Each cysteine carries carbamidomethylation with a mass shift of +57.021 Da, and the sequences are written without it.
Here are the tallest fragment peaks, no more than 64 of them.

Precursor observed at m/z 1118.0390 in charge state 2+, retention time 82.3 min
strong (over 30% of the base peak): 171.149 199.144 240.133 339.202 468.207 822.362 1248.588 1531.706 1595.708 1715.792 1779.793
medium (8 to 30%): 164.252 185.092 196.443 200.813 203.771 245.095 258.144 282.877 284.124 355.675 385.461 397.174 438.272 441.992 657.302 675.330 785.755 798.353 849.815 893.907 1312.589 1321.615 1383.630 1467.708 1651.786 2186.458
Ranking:
- VVVSAPSPDAPM[Oxidation]FVM[Oxidation]GVNEEK - 90%
PTMs: oxidation on M12 and oxidation on M15
Elemental formula: C97H155N23O33S2
Calculated monoisotopic mass: 2234.0599 Da
Intensity explained: 56%
Bonds covered: 7 of 20
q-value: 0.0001
Protein: Glyceraldehyde-3-phosphate dehydrogenase (GAPDHS, A0A671WFH9)
Protein positions: 118-138
Species: Sparus aurata
Neutral mass: 2234.063 Da
Assigned peaks: 171.15 a2, 199.14 b2, 258.14 y2-H2O, 284.12 internal PDA, 397.17 internal PSPD, 438.27 b5-H2O, 468.21 internal PSPDA, 675.33 y6, 798.35 y14++, 822.36 y7, 1248.59 y11-CH4SO, 1312.59 y11, 1383.63 y12, 1531.71 y14-CH4SO, 1595.71 y14, 1715.79 y16-CH4SO, 1779.79 y16

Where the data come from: The sample originates from Sparus aurata. Experimental condition: material: skin mucus; treatment: hypoxia. The proteins had been digested by trypsin. MS/MS acquired on Q Exactive.